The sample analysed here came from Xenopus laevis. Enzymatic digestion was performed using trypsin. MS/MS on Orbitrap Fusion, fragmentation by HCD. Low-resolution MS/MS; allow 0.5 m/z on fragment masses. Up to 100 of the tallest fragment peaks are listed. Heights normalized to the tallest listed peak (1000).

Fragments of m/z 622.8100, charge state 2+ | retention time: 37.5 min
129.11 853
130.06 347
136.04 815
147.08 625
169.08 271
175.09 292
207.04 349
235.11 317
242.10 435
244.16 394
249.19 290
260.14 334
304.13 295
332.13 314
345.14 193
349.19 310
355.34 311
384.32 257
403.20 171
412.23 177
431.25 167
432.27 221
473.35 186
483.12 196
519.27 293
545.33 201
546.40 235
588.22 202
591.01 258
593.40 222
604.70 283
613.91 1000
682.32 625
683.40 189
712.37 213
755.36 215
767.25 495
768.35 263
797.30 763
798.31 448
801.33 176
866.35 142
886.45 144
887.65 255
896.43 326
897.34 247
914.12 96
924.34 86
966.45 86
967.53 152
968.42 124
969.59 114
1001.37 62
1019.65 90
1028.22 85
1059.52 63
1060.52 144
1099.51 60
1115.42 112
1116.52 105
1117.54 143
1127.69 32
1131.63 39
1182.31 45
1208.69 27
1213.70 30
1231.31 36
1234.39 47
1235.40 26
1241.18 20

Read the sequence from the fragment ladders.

The precursor at m/z 622.8100, charge 2+, has a neutral mass of 1243.605 Da.

y fragments, read from the C-terminus, starting with one water and one proton (19.018):
y1 147.08: +128.06 = K/Q
y2 260.14: +113.06 = L/I
y4 432.27: +172.13 = tentatively A + T, or D + G, order unknown
y5 519.27: +87.00 = S
y6 682.32: +163.05 = Y
y7 797.30: +114.98 = D
y8 896.43: +99.13 = V
y9 1059.52: +163.09 = Y
y10 1116.52: +57.00 = G
Whole peptide (MH+) minus the last y ion: 128.09 = K/Q

These steps get as far as (K/Q)GYVDYS(172.13 Da)L(K/Q), leaving the gaps open. Any L could be I.

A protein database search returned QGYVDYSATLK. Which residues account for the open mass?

172.13: AT, 172.085 by calculation
The peptide's calculated mass is 1243.608 Da.

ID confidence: 99%
Marked peaks: 147.08 y(1); 260.14 y(2); 432.27 y(4); 519.27 y(5); 682.32 y(6); 797.30 y(7); 896.43 y(8); 1059.52 y(9); 1116.52 y(10); 349.19 b(3); 129.11 y(1)-H2O; 242.10 y(2)-H2O; 1099.51 y(10)-NH3; 169.08 b(2)-NH3; 332.13 b(3)-NH3; 431.25 b(4)-NH3; 866.35 b(8)-H2O; 613.91 parent-H2O^2; 136.04 immonium Y; 683.40 y(6) isotope; 798.31 y(7) isotope